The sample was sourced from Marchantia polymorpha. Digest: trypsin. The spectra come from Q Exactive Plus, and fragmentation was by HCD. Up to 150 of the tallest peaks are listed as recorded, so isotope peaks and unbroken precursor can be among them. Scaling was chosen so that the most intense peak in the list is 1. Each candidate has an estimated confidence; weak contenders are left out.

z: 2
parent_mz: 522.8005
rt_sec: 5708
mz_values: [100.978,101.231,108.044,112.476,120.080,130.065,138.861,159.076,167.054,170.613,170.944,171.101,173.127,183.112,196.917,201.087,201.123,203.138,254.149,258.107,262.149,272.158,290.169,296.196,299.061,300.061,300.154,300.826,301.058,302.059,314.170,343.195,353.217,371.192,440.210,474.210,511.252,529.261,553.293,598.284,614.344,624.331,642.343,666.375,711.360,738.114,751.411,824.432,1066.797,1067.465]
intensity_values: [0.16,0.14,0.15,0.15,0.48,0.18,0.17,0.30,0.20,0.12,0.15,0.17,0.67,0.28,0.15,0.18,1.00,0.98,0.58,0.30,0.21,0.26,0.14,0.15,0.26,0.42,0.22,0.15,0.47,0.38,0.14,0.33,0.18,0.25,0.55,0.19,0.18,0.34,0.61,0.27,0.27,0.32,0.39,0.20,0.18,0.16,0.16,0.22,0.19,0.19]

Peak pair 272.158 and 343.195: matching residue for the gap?
Gap of 71.037 observed, consistent with residue mass 71.037 for alanine (A).

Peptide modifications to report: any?
No, none.

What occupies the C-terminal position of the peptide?
Alanine (A).

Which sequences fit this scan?
ASIAEGILSLA 99%

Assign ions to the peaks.
m/z 203.138: y2 +LA
m/z 290.169: y3 +S
m/z 159.076: b2 +AS
m/z 272.158: b3 +I
m/z 343.195: b4 +A
m/z 529.261: b6 +EG
m/z 642.343: b7 +I
m/z 254.149: b3-H2O
m/z 511.252: b6-H2O
m/z 624.331: b7-H2O
m/z 614.344: a7
m/z 258.107: AEG internal
m/z 300.154: EGI internal
m/z 314.170: IAE internal
m/z 371.192: IAEG internal